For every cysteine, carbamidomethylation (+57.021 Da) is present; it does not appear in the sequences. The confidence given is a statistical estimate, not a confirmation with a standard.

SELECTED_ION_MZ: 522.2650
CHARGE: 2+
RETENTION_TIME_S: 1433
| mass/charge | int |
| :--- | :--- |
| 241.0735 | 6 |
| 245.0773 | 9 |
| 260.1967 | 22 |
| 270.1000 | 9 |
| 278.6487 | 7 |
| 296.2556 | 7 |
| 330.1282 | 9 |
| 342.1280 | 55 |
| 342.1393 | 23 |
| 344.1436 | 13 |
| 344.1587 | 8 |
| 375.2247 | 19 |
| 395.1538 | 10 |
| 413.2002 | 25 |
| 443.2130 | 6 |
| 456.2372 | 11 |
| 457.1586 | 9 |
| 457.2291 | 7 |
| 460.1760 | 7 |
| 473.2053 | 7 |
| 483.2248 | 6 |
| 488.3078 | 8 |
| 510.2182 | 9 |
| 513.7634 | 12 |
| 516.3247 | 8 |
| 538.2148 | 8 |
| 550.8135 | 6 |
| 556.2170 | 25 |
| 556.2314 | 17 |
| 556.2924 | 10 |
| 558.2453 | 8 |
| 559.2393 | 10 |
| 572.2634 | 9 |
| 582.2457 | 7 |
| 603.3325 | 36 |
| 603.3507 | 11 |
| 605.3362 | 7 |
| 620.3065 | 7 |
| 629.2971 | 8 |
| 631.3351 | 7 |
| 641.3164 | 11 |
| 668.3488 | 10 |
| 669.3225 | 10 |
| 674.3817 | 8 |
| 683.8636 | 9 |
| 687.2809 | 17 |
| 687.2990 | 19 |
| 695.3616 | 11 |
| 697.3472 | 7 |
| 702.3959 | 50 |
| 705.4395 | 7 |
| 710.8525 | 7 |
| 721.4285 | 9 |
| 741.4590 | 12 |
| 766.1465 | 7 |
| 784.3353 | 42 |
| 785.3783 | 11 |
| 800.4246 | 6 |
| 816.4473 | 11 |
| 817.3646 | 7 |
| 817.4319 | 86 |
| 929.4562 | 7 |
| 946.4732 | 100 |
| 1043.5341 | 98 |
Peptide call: PEDVDLDLK
Reliability: 0.99
Formula: C45H74N10O18
Precursor error: -2.7 ppm
Bonds covered: 7 of 8
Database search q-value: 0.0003
Source protein: LIM domain and actin-binding protein 1 (Lima1, Q9ERG0)
Residues: 566-574
Observed mass: 1042.515 Da
Cleavage: one end was not made by the enzyme
Order taken from the database: L8-K9
Assignments:
mz,ion
946.4732,y8
817.4319,y7
342.1280,b3
702.3959,y6
784.3353,b7
603.3325,y5
260.1967,y2
375.2247,y3
556.2314,b5
344.1436,internal EDV
245.0773,internal ED
330.1282,internal DVD
538.2148,b5-H2O
488.3078,y4
929.4562,y8-NH3
457.2291,internal DLDL
443.2130,internal DVDL

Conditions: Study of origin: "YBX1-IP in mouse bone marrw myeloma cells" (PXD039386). The analysed material came from Mus musculus. Experimental condition: material: bone marrow myeloma cells; treatment: immunoprecipitation with anti-YBX1 antibody; extract: YBX1 immunoprecipitate, in-gel trypsin digest. The proteins underwent trypsin digestion. Spectra were recorded on Q Exactive HF using CID fragmentation.